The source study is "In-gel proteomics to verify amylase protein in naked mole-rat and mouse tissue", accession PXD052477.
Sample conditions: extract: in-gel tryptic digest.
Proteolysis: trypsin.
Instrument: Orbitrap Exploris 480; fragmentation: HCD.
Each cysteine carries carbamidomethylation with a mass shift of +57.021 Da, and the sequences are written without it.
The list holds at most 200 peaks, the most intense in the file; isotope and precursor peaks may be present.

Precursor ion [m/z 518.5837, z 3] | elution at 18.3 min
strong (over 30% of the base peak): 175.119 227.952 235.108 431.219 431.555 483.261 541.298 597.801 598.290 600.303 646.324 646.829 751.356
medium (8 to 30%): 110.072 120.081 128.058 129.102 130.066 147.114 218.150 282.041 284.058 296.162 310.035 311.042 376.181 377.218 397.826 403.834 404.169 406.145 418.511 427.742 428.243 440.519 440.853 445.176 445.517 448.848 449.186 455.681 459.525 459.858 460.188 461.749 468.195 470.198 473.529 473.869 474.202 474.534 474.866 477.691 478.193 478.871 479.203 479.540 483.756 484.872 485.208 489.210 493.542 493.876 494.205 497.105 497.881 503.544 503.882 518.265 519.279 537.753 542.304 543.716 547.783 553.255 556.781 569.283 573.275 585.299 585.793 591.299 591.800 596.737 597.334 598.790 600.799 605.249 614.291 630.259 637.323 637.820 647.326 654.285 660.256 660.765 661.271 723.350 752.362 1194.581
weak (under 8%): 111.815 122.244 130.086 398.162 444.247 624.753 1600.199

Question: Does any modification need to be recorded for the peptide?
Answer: Modifications to report: none.

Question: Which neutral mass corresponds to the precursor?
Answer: The neutral mass is 1552.729 Da, from (m/z − 1.00728) × 3.

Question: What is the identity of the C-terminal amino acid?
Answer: Residue: lysine (K).

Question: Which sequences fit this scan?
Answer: DFPGSESRHPPEAK (99%)

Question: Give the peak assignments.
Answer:
235.108  a2
646.324  y12(2+)
431.219  y12(3+)
646.829  y12(2+) isotope
597.801  y11(2+)
541.298  y5
431.555  y12(3+) isotope
129.102  y1-H2O
218.150  y2
647.326  y12(2+) 2nd isotope
120.081  imm F
542.304  y5 isotope
637.323  y12-H2O(2+)
614.291  int PGSESR
110.072  imm H
569.283  y10(2+)
1194.581  y11
147.114  y1
637.820  y12-H2O(2+) isotope
130.086  y1-NH3
444.247  y4